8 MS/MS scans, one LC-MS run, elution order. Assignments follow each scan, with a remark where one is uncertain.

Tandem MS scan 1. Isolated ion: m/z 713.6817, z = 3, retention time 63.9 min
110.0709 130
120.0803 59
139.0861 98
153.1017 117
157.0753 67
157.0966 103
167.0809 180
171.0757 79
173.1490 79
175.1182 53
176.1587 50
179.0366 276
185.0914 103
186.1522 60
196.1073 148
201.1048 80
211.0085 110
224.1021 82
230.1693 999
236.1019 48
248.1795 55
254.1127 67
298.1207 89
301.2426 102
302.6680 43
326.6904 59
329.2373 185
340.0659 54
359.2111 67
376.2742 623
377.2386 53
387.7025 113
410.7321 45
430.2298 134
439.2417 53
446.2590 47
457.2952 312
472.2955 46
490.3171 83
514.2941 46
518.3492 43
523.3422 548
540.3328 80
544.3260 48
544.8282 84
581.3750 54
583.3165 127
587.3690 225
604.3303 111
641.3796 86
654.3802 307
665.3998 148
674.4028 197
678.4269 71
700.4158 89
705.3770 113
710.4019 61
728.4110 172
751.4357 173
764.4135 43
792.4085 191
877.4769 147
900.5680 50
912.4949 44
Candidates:
  (tmt)-VQM(ox)TSPSSTGS(ph)PMFK(tmt)	strong
Molecular formula: C83[13C]8H150N19[15N]2O31PS2
Taxon: Homo sapiens
Fragment annotation: 120.0803 is imm F, 230.1693 is cleaved tag, 301.2426 is a(1), 329.2373 is b(1), 376.2742 is y(1), 410.7321 is y(5)-H3PO4++, 439.2417 is y(6)-H3PO4++, 457.2952 is b(2), 523.3422 is y(2), 540.3328 is b(3)-CH4SO, 604.3303 is b(3), 641.3796 is b(4)-CH4SO, 654.3802 is y(3), 705.3770 is b(4), 728.4110 is b(5)-CH4SO, 751.4357 is y(4), 764.4135 is a(5), 792.4085 is b(5), 877.4769 is y(6)-H3PO4, 912.4949 is b(7)-CH4SO

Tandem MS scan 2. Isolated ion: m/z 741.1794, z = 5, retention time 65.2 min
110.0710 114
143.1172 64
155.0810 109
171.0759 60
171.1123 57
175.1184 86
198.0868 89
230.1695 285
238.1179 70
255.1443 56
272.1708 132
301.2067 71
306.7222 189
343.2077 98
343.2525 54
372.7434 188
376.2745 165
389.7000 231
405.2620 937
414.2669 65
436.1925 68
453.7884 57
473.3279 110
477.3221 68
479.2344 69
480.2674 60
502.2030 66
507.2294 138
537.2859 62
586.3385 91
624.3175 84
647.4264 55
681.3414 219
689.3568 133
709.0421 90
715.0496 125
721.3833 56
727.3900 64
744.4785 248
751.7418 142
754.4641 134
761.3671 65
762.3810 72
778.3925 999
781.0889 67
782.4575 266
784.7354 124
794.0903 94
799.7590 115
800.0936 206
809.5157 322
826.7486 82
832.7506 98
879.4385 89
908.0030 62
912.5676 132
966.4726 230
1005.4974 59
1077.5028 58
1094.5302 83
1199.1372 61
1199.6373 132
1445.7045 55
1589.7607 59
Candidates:
  (tmt)-LLRQS(ph)PPLPGREEEPGLGDSGIQSTPGSGHAPR	very strong
Molecular formula: C152[13C]4H255N47[15N]O54P
Taxon: Homo sapiens
Fragment annotation: 110.0710 is imm H, 143.1172 is GL-CO internal, 155.0810 is PG internal, 171.1123 is GL internal, 175.1184 is y(1), 230.1695 is cleaved tag, 255.1443 is y(2)-NH3, 272.1708 is y(2), 306.7222 is b(3)++, 343.2077 is y(3), 343.2525 is b(1), 389.7000 is y(8)++, 405.2620 is b(5)-H3PO4++, 436.1925 is PGSGH internal, 453.7884 is b(6)-H3PO4++, 480.2674 is y(4), 507.2294 is PGSGHA internal, 537.2859 is y(5), 624.3175 is y(6), 681.3414 is y(7), 689.3568 is b(16)+++, 761.3671 is y(8)-NH3, 778.3925 is y(8), 809.5157 is b(5)-H3PO4, 879.4385 is y(9), 966.4726 is y(10), 1077.5028 is y(11)-NH3, 1094.5302 is y(11), 1199.1372 is b(21)-H3PO4++, 1199.6373 is b(21)-H3PO4++ iso1

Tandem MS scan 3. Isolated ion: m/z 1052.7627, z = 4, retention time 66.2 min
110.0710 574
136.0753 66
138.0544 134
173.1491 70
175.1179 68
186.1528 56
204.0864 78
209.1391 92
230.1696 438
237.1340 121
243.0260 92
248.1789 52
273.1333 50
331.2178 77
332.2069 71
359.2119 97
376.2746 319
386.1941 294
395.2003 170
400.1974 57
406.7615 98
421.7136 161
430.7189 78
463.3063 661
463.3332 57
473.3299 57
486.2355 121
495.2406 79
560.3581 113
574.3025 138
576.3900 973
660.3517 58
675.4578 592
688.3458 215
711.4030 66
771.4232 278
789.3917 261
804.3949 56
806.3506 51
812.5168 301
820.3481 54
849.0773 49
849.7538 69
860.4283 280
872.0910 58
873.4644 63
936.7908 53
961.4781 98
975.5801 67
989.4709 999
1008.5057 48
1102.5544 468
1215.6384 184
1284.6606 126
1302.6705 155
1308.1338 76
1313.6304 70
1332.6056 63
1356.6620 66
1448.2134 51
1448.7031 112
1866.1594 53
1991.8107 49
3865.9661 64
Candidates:
  (tmt)-ESQNTAEIISPPS(ph)PDRPPHSQTSGSC(cam)YYHVISK(tmt)	weak
  (tmt)-ESQNTAEIISPPSPDRPPHS(ph)QTSGSC(cam)YYHVISK(tmt)	very weak
  (tmt)-ESQNTAEIISPPSPDRPPHSQTS(ph)GSC(cam)YYHVISK(tmt)	very weak
  (tmt)-ESQNTAEIISPPSPDRPPHSQT(ph)SGSC(cam)YYHVISK(tmt)	very weak
The peaks do not settle the modification site.
Taxon: Homo sapiens
Fragment annotation (best match): 110.0710 is imm H, 136.0753 is imm Y, 209.1391 is HV-CO internal, 230.1696 is cleaved tag, 237.1340 is HV internal, 331.2178 is a(1), 359.2119 is b(1), 376.2746 is y(1), 400.1974 is YHV internal, 406.7615 is y(5)++, 463.3063 is y(2), 574.3025 is b(3), 576.3900 is y(3), 660.3517 is a(4), 675.4578 is y(4), 688.3458 is b(4), 789.3917 is b(5), 812.5168 is y(5), 849.0773 is y(20)+++, 860.4283 is b(6), 961.4781 is a(7), 975.5801 is y(6), 989.4709 is b(7), 1102.5544 is b(8), 1215.6384 is b(9), 1284.6606 is b(10)-H2O, 1302.6705 is b(10), 1448.2134 is y(24)-H3PO4++, 1448.7031 is y(24)-H3PO4++ iso1

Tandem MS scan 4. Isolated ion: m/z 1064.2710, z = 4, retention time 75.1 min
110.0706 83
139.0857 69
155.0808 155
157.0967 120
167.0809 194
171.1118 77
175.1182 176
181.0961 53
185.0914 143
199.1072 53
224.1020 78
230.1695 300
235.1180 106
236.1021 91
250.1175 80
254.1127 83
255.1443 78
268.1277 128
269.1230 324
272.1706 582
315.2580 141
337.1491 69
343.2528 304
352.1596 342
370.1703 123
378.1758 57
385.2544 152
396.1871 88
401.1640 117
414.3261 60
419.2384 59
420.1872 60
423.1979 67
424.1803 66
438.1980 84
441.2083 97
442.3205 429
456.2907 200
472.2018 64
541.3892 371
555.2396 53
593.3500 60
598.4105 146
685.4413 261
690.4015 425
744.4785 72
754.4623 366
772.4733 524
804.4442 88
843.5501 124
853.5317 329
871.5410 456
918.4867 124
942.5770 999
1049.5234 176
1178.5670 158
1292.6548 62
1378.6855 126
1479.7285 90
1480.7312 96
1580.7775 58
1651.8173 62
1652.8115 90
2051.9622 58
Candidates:
  (tmt)-IVVGSSVAPGNTAPS(ph)PSSPTSPTSDATTSLEMNNPHAIPR	very weak
  (tmt)-IVVGSSVAPGNTAPSPSS(ph)PTSPTSDATTSLEMNNPHAIPR	very weak
  (tmt)-IVVGSSVAPGNTAPSPSSPTS(ph)PTSDATTSLEMNNPHAIPR	very weak
  (tmt)-IVVGSSVAPGNT(ph)APSPSSPTSPTSDATTSLEMNNPHAIPR	very weak
The peaks do not settle the modification site.
Taxon: Homo sapiens
Fragment annotation (best match): 110.0706 is imm H, 155.0808 is PG internal, 157.0967 is VG internal, 167.0809 is PS-H2O internal, 171.1118 is VA internal, 175.1182 is y(1), 181.0961 is PT-H2O internal, 185.0914 is PS internal, 199.1072 is PT internal, 230.1695 is cleaved tag, 235.1180 is PH internal, 255.1443 is y(2)-NH3, 269.1230 is PGN internal, 272.1706 is y(2), 315.2580 is a(1), 343.2528 is b(1), 370.1703 is PGNT internal, 385.2544 is y(3), 401.1640 is PTSD internal, 414.3261 is a(2), 419.2384 is PHAI internal, 441.2083 is PGNTA internal, 442.3205 is b(2), 456.2907 is y(4), 472.2018 is PTSDA internal, 541.3892 is b(3), 593.3500 is y(5), 598.4105 is b(4), 685.4413 is b(5), 690.4015 is y(6), 744.4785 is a(6), 754.4623 is b(6)-H2O, 772.4733 is b(6), 804.4442 is y(7), 843.5501 is a(7), 853.5317 is b(7)-H2O, 871.5410 is b(7), 918.4867 is y(8), 942.5770 is b(8), 1049.5234 is y(9), 1178.5670 is y(10), 1378.6855 is y(12), 1479.7285 is y(13), 1480.7312 is y(13) iso1, 1580.7775 is y(14), 1651.8173 is y(15), 1652.8115 is y(15) iso1, 2051.9622 is y(19)

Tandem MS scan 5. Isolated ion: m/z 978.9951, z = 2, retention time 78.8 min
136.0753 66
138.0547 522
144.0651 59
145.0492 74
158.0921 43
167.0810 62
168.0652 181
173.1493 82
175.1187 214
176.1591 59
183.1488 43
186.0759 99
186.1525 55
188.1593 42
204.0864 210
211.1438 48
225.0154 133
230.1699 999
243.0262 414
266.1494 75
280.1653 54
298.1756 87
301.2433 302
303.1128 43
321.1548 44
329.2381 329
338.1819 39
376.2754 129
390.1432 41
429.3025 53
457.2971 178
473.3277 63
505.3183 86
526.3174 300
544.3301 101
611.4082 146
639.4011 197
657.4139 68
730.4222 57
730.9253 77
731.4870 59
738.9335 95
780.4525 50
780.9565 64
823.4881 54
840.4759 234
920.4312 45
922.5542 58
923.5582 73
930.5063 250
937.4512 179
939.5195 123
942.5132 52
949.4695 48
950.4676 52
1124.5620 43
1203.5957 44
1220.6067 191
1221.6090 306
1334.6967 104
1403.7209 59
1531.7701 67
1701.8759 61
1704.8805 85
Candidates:
  (tmt)-VQS(ph)LPSVPLSC(cam)AAYR	moderate
  (tmt)-VQSLPS(ph)VPLSC(cam)AAYR	very weak
The peaks do not settle the modification site.
Taxon: Homo sapiens
Fragment annotation (best match): 136.0753 is imm Y, 158.0921 is y(1)-NH3, 175.1187 is y(1), 230.1699 is cleaved tag, 280.1653 is LPS-H2O internal, 298.1756 is LPS internal, 301.2433 is a(1), 303.1128 is C(cam)AA internal, 321.1548 is y(2)-NH3, 329.2381 is b(1), 338.1819 is y(2), 390.1432 is SC(cam)AA internal, 429.3025 is a(2), 457.2971 is b(2), 526.3174 is b(3)-H3PO4, 639.4011 is b(4)-H3PO4, 823.4881 is b(6)-H3PO4, 920.4312 is y(8)-NH3, 922.5542 is b(7)-H3PO4, 937.4512 is y(8), 1220.6067 is y(11)

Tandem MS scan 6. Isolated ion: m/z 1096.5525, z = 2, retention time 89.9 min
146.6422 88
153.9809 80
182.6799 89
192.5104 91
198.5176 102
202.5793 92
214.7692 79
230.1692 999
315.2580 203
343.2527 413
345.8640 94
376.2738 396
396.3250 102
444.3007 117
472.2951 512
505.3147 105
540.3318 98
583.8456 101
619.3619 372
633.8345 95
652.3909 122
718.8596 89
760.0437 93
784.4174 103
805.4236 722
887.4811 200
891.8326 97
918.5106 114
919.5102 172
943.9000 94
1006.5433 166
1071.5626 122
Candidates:
  (tmt)-IEFADLS(ph)PSPSSFEK(tmt)	moderate
  (tmt)-IEFADLSPSPSS(ph)FEK(tmt)	very weak
  (tmt)-IEFADLSPS(ph)PSSFEK(tmt)	very weak
  (tmt)-IEFADLSPSPS(ph)SFEK(tmt)	very weak
The peaks do not settle the modification site.
Taxon: Homo sapiens
Fragment annotation (best match): 230.1692 is cleaved tag, 315.2580 is a(1), 343.2527 is b(1), 376.2738 is y(1), 444.3007 is a(2), 472.2951 is b(2), 505.3147 is y(2), 619.3619 is b(3), 805.4236 is b(5), 918.5106 is b(6)

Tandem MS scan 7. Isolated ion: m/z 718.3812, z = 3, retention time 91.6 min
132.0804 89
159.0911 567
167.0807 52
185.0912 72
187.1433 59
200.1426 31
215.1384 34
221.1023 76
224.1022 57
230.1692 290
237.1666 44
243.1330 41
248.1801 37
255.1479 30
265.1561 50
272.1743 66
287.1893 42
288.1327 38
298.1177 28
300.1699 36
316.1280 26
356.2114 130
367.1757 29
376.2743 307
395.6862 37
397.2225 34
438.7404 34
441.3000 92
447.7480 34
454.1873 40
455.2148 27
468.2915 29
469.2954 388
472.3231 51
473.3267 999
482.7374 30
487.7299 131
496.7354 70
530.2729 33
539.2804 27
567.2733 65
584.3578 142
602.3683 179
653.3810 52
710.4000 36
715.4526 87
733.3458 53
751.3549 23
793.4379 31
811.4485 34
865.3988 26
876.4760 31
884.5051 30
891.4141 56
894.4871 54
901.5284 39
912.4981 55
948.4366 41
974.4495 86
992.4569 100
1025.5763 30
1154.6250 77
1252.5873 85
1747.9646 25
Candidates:
  (tmt)-GS(ph)LPSGTTIEWLEPK(tmt)	very strong
Molecular formula: C89[13C]8H156N19[15N]2O31P
Taxon: Homo sapiens
Fragment annotation: 159.0911 is imm W, 167.0807 is PS-H2O internal, 185.0912 is PS internal, 187.1433 is TI-CO internal, 215.1384 is TI internal, 230.1692 is cleaved tag, 237.1666 is y(2)++, 243.1330 is IE internal, 272.1743 is WL-CO internal, 287.1893 is b(1), 288.1327 is EW-CO internal, 298.1177 is EW-H2O internal, 300.1699 is WL internal, 316.1280 is EW internal, 356.2114 is b(2)-H3PO4, 376.2743 is y(1), 454.1873 is b(2), 469.2954 is b(3)-H3PO4, 473.3267 is y(2), 539.2804 is a(3), 567.2733 is b(3), 584.3578 is y(3)-H2O, 602.3683 is y(3), 653.3810 is b(5)-H3PO4, 710.4000 is b(6)-H3PO4, 715.4526 is y(4), 733.3458 is b(5)-H2O, 751.3549 is b(5), 811.4485 is b(7)-H3PO4, 884.5051 is y(5)-NH3, 891.4141 is b(7)-H2O, 901.5284 is y(5), 912.4981 is b(8)-H3PO4, 992.4569 is b(8)-H2O, 1025.5763 is b(9)-H3PO4, 1154.6250 is b(10)-H3PO4, 1252.5873 is b(10)

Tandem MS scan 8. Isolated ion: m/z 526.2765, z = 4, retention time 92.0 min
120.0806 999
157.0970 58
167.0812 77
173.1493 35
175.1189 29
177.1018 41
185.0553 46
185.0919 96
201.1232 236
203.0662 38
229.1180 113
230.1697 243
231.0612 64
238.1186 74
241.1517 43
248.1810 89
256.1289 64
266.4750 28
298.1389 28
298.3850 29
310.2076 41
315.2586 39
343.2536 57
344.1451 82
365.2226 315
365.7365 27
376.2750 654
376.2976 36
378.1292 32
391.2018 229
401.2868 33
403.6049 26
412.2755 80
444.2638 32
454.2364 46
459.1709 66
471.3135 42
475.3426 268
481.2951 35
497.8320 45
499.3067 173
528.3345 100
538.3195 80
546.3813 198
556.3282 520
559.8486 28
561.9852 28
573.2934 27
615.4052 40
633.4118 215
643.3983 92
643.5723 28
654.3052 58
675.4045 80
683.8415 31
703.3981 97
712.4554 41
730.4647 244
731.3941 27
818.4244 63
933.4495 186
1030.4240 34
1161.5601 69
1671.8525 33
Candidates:
  (tmt)-LS(ph)SGFDDIDLPSAVK(tmt)	moderate
  (tmt)-LSS(ph)GFDDIDLPSAVK(tmt)	very weak
The peaks do not settle the modification site.
Taxon: Homo sapiens
Fragment annotation (best match): 120.0806 is imm F, 157.0970 is PS-CO internal, 167.0812 is PS-H2O internal, 185.0919 is PS internal, 201.1232 is DI-CO internal, 203.0662 is DD-CO internal, 229.1180 is DI internal, 230.1697 is cleaved tag, 231.0612 is DD internal, 238.1186 is PSA-H2O internal, 256.1289 is PSA internal, 315.2586 is a(1), 343.2536 is b(1), 344.1451 is DDI internal, 365.7365 is y(5)++, 376.2750 is y(1), 378.1292 is FDD internal, 412.2755 is b(2)-H3PO4, 459.1709 is DDID internal, 475.3426 is y(2), 499.3067 is b(3)-H3PO4, 546.3813 is y(3), 556.3282 is b(4)-H3PO4, 615.4052 is y(4)-H2O, 633.4118 is y(4), 654.3052 is b(4), 703.3981 is b(5)-H3PO4, 712.4554 is y(5)-H2O, 730.4647 is y(5), 818.4244 is b(6)-H3PO4, 933.4495 is b(7)-H3PO4, 1161.5601 is b(9)-H3PO4

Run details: The material is from Homo sapiens. Cell lysates digested, labelled with tandem mass tags, phosphopeptides enriched by immobilized metal affinity chromatography (stepwise elution fractions); LC-MS/MS on a Q Exactive with MS2-based TMT quantitation. Protease for the digest: trypsin. Spectra from Q Exactive.